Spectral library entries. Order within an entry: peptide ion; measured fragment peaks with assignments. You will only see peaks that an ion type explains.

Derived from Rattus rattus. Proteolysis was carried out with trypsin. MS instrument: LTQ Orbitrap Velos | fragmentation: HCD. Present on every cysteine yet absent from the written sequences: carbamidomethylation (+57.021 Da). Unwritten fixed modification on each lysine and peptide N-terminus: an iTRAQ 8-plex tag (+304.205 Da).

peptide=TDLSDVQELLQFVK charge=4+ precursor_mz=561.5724
101.071 | 17 = immonium Q
228.135 | 10 = internal VQ
242.150 | 12 = internal LQ
243.133 | 6 = internal EL
258.108 | 25 = internal QE
305.210 | 9 = cleaved tag
371.194 | 9 = internal QEL
406.258 | 12 = b1
451.315 | 88 = y1
503.272 | 9 = b2-H2O
521.284 | 100 = b2
550.383 | 37 = y2
634.368 | 18 = b3
697.452 | 26 = y3
721.395 | 7 = b4
807.491 | 6 = y4-H2O
808.490 | 6 = y4-NH3
818.416 | 18 = b5-H2O
825.507 | 7 = y4
836.428 | 62 = b5
917.491 | 7 = b6-H2O
935.497 | 19 = b6
1063.554 | 9 = b7
1192.590 | 11 = b8
P(correct): 99%